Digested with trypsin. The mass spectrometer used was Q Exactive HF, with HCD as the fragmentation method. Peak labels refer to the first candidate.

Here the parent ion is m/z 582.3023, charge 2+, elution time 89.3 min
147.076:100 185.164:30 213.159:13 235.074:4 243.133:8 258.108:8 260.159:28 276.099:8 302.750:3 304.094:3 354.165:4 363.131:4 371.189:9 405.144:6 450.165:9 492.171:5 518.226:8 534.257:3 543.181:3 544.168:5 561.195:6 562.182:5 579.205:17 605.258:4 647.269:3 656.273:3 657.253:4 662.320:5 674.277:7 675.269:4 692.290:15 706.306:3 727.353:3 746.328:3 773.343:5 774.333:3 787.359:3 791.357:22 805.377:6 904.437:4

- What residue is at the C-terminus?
  Glutamine [Q].

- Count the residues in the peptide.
  Number of residues: 10.

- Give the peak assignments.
  y1 +Q 147.076; y2 +L 260.159; b2 +VI 213.159; b5 +SSM[+15.9949] 534.257; b6 +Q 662.320; b7 +E 791.357; b8 +L 904.437; y2-NH3 243.133; b7-H2O 773.343; b7-NH3 774.333; a2 185.164; internal-SM[+15.9949] 235.074; internal-QE 258.108; internal-M[+15.9949]Q 276.099; internal-SM[+15.9949]Q 363.131; internal-QEL 371.189; internal-M[+15.9949]QE 405.144; internal-SSM[+15.9949]Q 450.165; internal-SM[+15.9949]QE 492.171; internal-M[+15.9949]QEL 518.226

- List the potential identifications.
  VISSM[+15.9949]QELLQ, probability 0.99

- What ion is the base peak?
  The peak at m/z 147.076 is assigned to y1, which represents the last residue (Q), charge 1+.

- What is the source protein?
  Probable bifunctional methylthioribulose-1-phosphate dehydratase/enolase-phosphatase E1 (CHLRE_01g016528v5, A0A2K3E5R9), residues 491 to 500.

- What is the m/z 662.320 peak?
  The signal at m/z 662.320 is annotated b6: the first 6 residues (VISSMQ), charge 1+.

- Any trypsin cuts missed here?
  Zero missed sites.